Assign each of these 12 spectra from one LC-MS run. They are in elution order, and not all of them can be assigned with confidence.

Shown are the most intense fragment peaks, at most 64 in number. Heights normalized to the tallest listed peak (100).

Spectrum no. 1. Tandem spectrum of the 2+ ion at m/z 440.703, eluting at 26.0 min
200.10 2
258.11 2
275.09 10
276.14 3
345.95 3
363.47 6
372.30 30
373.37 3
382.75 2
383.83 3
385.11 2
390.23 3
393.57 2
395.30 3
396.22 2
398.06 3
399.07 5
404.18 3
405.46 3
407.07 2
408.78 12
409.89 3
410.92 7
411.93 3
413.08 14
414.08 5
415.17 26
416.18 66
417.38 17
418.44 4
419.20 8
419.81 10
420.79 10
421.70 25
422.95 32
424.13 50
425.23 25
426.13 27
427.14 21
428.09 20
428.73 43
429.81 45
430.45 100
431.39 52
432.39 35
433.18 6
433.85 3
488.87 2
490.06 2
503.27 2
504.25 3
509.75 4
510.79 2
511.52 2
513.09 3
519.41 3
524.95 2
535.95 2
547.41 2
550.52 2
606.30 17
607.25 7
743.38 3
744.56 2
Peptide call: HHSENTR
Probability: 45%
Close rivals: none
Identified fragments: 372.30: y6++, 606.30: y5, 275.09: b2, 607.25: y5 isotope, 743.38: y6, 390.23: y3, 744.56: y6 isotope

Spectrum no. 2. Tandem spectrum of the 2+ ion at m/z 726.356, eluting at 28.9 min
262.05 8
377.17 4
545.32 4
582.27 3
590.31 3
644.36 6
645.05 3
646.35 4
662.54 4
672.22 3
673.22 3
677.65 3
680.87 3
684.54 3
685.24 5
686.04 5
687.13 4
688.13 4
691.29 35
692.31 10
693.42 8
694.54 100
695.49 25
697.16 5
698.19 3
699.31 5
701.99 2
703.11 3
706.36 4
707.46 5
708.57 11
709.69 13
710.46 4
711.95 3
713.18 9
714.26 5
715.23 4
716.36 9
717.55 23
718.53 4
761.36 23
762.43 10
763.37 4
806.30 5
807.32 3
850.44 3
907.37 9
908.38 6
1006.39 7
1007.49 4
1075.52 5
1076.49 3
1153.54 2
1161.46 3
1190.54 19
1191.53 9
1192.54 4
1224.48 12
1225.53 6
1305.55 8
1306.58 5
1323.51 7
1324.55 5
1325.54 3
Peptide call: KVAM[Oxidation]VTDTGGVDDK
Probability: 99%
Close rivals: none
Elemental formula: C59H102N16O24S
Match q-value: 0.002
Identified fragments: 691.29: y7, 761.36: b7, 717.55: prec-H2O++, 1190.54: b12, 1224.48: y12, 692.31: y7 isotope, 762.43: b7 isotope, 907.37: y9, 1191.53: b12 isotope, 262.05: y2, 1323.51: y13, 1006.39: y10, 908.38: y9 isotope, 1225.53: y12 isotope, 806.30: y8, 1075.52: b11, 1324.55: y13 isotope, 646.35: b6, 1007.49: y10 isotope, 377.17: y3, 545.32: b5, 1076.49: b11 isotope, 807.32: y8 isotope, 590.31: y6, 1153.54: y11

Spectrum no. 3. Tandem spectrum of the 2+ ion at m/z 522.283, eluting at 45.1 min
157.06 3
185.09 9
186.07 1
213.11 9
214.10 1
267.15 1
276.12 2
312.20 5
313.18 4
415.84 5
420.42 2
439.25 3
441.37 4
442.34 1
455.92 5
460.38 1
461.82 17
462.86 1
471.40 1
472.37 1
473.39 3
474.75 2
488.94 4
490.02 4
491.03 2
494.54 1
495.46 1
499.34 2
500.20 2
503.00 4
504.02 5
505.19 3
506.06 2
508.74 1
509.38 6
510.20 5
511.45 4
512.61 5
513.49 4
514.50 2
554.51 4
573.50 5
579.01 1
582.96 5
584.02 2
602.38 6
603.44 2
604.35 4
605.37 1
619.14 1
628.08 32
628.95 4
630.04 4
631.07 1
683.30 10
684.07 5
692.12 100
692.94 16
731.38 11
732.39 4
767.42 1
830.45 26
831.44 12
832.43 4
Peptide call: VLVEYYTR picked at isotope +1
Probability: 99%
Close rivals: none
Elemental formula: C49H75N11O14
Identified fragments: 830.45: y6, 831.44: y6 isotope, 731.38: y5, 213.11: b2, 185.09: a2, 602.38: y4, 415.84: y6++, 312.20: b3, 441.37: b4, 732.39: y5 isotope, 604.35: b5, 439.25: y3, 157.06: y1-H2O, 603.44: y4 isotope, 442.34: b4 isotope, 605.37: b5 isotope

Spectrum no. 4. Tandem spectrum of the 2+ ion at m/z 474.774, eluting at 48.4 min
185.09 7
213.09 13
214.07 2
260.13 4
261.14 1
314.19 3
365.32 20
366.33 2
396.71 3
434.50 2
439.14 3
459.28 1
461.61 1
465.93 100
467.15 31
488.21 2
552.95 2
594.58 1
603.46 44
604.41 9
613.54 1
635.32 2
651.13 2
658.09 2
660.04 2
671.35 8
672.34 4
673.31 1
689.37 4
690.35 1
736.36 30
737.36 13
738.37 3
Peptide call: VLTYPDLK
Probability: 45%
Close rivals: none
Identified fragments: 465.93: prec-H2O++, 736.36: y6, 737.36: y6 isotope, 213.09: b2, 671.35: b6-H2O, 185.09: a2, 260.13: y2, 689.37: b6, 314.19: b3, 635.32: y5, 459.28: b4-H2O, 690.35: b6 isotope

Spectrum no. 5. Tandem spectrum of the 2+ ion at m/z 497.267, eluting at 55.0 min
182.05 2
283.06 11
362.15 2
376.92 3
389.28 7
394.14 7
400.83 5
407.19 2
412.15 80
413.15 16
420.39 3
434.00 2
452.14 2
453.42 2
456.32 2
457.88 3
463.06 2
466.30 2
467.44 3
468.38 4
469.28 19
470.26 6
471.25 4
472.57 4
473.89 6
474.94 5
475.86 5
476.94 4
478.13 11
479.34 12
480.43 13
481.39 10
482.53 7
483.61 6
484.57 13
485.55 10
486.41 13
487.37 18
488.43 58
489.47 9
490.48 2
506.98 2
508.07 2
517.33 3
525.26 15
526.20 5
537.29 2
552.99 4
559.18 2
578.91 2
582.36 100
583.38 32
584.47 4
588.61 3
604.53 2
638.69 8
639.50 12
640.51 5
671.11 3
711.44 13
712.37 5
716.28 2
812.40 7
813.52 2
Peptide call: LNQIIETY
Probability: 99%
Close rivals: none
Elemental formula: C45H72N10O15
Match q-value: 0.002
Identified fragments: 582.36: b5, 412.15: y3, 488.43: prec-H2O++, 583.38: b5 isotope, 469.28: b4, 413.15: y3 isotope, 525.26: y4, 711.44: b6, 283.06: y2, 394.14: y3-H2O, 812.40: b7, 470.26: b4 isotope, 526.20: y4 isotope, 712.37: b6 isotope, 813.52: b7 isotope, 182.05: y1

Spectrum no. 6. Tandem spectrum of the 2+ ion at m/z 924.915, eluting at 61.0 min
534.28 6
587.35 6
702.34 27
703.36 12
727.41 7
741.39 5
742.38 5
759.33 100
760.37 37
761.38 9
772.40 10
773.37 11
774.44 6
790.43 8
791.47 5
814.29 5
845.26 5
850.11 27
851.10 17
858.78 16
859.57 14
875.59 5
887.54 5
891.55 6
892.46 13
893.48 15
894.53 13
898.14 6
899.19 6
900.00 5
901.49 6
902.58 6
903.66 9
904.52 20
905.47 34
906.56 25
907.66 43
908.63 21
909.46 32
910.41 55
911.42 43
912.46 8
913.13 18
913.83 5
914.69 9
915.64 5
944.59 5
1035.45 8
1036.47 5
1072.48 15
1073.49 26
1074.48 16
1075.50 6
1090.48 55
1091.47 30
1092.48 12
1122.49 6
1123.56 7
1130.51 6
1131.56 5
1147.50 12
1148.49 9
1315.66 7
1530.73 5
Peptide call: FYSNTNSIYGPANTWN
Probability: 90%
Close rivals: none
Elemental formula: C84H113N21O27
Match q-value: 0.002
Identified fragments: 759.33: y7, 910.41: b8-NH3, 1090.48: b9, 760.37: y7 isotope, 909.46: b8-H2O, 1091.47: b9 isotope, 702.34: y6, 1073.49: b9-NH3, 1074.48: b9-NH3 isotope, 1072.48: b9-H2O, 1147.50: b10, 703.36: y6 isotope, 1148.49: b10 isotope, 1035.45: y9, 1315.66: b12, 727.41: b6, 587.35: y5-H2O, 534.28: y4, 1122.49: y10, 1130.51: b10-NH3, 814.29: b7, 1036.47: y9 isotope, 741.39: y7-H2O, 1530.73: b14

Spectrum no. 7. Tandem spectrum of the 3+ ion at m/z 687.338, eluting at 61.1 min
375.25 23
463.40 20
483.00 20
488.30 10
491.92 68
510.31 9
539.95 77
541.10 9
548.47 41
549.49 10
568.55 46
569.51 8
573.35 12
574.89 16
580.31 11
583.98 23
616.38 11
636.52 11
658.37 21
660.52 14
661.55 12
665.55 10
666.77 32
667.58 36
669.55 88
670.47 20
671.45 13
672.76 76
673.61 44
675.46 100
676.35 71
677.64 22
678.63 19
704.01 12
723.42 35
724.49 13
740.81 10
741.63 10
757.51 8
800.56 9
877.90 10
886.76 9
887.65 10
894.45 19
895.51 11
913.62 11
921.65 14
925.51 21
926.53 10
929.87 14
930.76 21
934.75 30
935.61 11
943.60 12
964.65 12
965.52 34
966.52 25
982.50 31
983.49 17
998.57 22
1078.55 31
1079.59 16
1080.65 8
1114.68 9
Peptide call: VTDTYSNLAIGN[Deamidated]SSSNFLR
Probability: 90%
Close rivals: none
Elemental formula: C88H138N24O33
Identified fragments: 669.55: b13++, 539.95: b10++, 491.92: y9++, 568.55: b11++, 548.47: y10++, 723.42: y6, 965.52: b9, 1078.55: b10, 982.50: y9, 966.52: b9 isotope, 583.98: y11++, 930.76: y17++, 925.51: y8, 463.40: y8++, 894.45: b8, 983.49: y9 isotope, 1079.59: b10 isotope, 660.52: b13-H2O++, 724.49: y6 isotope, 943.60: b18++, 704.01: b14-H2O++, 895.51: b8 isotope, 580.31: b5, 636.52: y5, 926.53: y8 isotope

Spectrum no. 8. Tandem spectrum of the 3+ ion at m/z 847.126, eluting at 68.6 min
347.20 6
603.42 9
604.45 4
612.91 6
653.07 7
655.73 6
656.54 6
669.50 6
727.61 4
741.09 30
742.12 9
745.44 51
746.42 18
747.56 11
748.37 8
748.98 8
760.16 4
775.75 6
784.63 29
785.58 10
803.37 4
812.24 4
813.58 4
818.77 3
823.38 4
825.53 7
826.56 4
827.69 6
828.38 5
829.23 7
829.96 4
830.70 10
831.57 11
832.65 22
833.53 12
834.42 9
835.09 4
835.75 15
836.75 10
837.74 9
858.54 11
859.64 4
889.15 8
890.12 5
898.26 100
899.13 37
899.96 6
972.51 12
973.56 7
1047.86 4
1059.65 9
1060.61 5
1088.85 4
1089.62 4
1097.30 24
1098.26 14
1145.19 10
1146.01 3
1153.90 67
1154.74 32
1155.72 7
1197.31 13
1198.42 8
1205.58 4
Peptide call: GQVERPALGISMAGLSNLPSDVISK
Probability: 90%
Close rivals: none
Elemental formula: C109H187N31O36S
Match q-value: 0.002
Identified fragments: 898.26: b18++, 1153.90: b23++, 745.44: y7, 741.09: b15++, 784.63: b16++, 1097.30: b22++, 832.65: b17-H2O++, 746.42: y7 isotope, 1197.31: b24++, 972.51: y9, 858.54: y8, 1059.65: y10, 973.56: y9 isotope, 347.20: y3, 1060.61: y10 isotope, 859.64: y8 isotope, 760.16: y15++

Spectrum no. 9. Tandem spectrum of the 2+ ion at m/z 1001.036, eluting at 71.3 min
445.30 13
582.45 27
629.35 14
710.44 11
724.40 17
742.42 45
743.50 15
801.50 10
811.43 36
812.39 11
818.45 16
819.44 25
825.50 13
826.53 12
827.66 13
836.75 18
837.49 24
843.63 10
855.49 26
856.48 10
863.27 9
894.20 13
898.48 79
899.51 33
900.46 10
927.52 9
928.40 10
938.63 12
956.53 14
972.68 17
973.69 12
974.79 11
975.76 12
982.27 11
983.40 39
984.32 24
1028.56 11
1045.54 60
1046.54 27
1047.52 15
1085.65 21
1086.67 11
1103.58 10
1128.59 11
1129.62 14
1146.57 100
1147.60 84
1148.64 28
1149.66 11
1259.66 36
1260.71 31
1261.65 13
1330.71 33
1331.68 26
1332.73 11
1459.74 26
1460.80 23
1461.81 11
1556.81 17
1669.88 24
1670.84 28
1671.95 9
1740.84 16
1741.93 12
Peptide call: LTDVIEAITFSTQHLANK
Probability: 99%
Close rivals: none
Elemental formula: C89H145N23O29
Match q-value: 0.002
Identified fragments: 1146.57: y10, 1147.60: y10 isotope, 898.48: y8, 1045.54: y9, 742.42: b7, 811.43: y7, 1259.66: y11, 1330.71: y12, 899.51: y8 isotope, 1260.71: y11 isotope, 1670.84: b15 isotope, 1046.54: y9 isotope, 582.45: y5, 855.49: b8, 1331.68: y12 isotope, 1459.74: y13, 1669.88: b15, 837.49: b8-H2O, 1460.80: y13 isotope, 1085.65: b10-H2O, 836.75: y15++, 724.40: b7-H2O, 1556.81: b14, 1740.84: b16, 743.50: b7 isotope, 956.53: b9, 445.30: y4, 894.20: y16++, 1741.93: b16 isotope, 812.39: y7 isotope, 1086.67: b10-H2O isotope, 1128.59: y10-H2O, 1028.56: y9-NH3, 710.44: y6, 856.48: b8 isotope, 1103.58: b10, 1671.95: y15

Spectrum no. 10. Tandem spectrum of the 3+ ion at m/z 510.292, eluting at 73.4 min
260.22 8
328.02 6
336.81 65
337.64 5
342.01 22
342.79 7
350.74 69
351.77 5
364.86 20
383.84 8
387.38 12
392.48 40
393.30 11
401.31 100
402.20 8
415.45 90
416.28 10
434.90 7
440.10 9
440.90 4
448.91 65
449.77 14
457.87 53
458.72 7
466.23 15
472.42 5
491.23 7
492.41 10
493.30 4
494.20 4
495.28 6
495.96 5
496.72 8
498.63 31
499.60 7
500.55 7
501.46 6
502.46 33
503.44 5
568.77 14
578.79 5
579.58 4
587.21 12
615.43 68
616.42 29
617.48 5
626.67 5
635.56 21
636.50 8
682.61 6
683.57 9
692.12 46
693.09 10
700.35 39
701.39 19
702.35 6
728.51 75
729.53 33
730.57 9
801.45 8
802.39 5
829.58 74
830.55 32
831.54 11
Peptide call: NNKDN[Deamidated]ITLLELLK
Probability: 35%
Close rivals: NN[Deamidated]KDNITLLELLK (35%); N[Deamidated]NKDNITLLELLK (25%)
These differ only in where the modification sits.
Identified fragments, assuming the first: 401.31: b7++, 415.45: y7++, 728.51: y6, 829.58: y7, 350.74: b6++, 615.43: y5, 448.91: b8-H2O++, 457.87: b8++, 692.12: b12++, 700.35: b6, 729.53: y6 isotope, 502.46: y4, 830.55: y7 isotope, 616.42: y5 isotope, 635.56: b11++, 364.86: y6++, 701.39: b6 isotope, 587.21: b5 or y10++, 801.45: b7, 260.22: y2, 802.39: b7 isotope, 578.79: b10++, 503.44: y4 isotope

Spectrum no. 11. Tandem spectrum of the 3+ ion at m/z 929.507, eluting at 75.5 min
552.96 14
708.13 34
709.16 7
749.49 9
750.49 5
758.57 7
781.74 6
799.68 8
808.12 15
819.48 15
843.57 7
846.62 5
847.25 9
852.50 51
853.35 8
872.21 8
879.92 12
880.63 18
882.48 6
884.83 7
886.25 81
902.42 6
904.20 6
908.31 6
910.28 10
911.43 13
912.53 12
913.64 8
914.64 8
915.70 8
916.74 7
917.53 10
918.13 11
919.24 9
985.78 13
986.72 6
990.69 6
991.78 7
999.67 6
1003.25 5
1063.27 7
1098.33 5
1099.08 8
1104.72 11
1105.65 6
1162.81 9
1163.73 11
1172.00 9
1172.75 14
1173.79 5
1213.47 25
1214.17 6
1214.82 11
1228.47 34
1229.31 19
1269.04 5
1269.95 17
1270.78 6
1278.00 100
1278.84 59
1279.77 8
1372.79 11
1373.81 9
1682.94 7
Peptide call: AITHAVGVQLNPNVTVQQVDQEIVTL
Probability: 90%
Close rivals: none
Elemental formula: C122H204N34O40
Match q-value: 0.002
Identified fragments: 1278.00: b24++, 1228.47: b23++, 708.13: b14++, 808.12: b16++, 1172.75: y10, 552.96: b11++, 985.78: b19++, 1104.72: b11, 1372.79: y12, 749.49: b8, 1162.81: b22-H2O++, 1373.81: y12 isotope, 1172.00: b22++, 872.21: b17++, 758.57: b15++, 1682.94: y15, 990.69: b10, 1105.65: b11 isotope, 1173.79: y10 isotope, 750.49: b8 isotope

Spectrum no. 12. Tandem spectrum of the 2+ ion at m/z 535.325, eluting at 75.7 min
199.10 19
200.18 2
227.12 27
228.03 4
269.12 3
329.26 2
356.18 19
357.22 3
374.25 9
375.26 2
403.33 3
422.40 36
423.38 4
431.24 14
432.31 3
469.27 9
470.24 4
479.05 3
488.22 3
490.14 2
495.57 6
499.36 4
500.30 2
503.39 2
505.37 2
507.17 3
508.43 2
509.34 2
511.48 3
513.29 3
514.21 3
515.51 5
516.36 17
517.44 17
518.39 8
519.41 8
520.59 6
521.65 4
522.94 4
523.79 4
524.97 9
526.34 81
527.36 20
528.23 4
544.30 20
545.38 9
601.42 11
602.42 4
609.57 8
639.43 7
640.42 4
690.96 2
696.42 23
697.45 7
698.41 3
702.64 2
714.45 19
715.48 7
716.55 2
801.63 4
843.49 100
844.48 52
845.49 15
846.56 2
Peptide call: LIFGIGLSLH
Probability: 99%
Close rivals: none
Elemental formula: C52H84N12O12
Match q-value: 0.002
Identified fragments: 843.49: y8, 844.48: y8 isotope, 422.40: y8++, 227.12: b2, 696.42: y7, 544.30: b5, 199.10: a2, 356.18: y3 or b3-H2O, 714.45: b7, 516.36: a5, 431.24: b4, 601.42: b6, 374.25: b3, 469.27: y4, 545.38: b5 isotope, 715.48: b7 isotope, 697.45: y7 isotope, 639.43: y6, 801.63: b8, 602.42: b6 isotope, 470.24: y4 isotope, 640.42: y6 isotope, 432.31: b4 isotope, 403.33: a4, 269.12: y2, 375.26: b3 isotope

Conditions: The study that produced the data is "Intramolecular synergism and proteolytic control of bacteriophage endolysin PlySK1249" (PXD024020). Species listed for the study: Streptococcus agalactiae FSL S3-026 and Streptococcus dysgalactiae subsp. equisimilis SK1249. The study examines how the multidomain architecture of the Streptococcus dysgalactiae phage endolysin PlySK1249 (amidase, LysM binding and CHAP endopeptidase domains) contributes to lysis and how host cell wall proteases cleave it. LC-MS/MS was used for three purposes: peptidoglycan digests from the full enzyme and truncated constructs, gel bands of proteolysed endolysin, and size-exclusion fractions of a cell wall protein extract, to identify the proteases. The sample was digested using trypsin. Fragment tolerance: 0.5 m/z.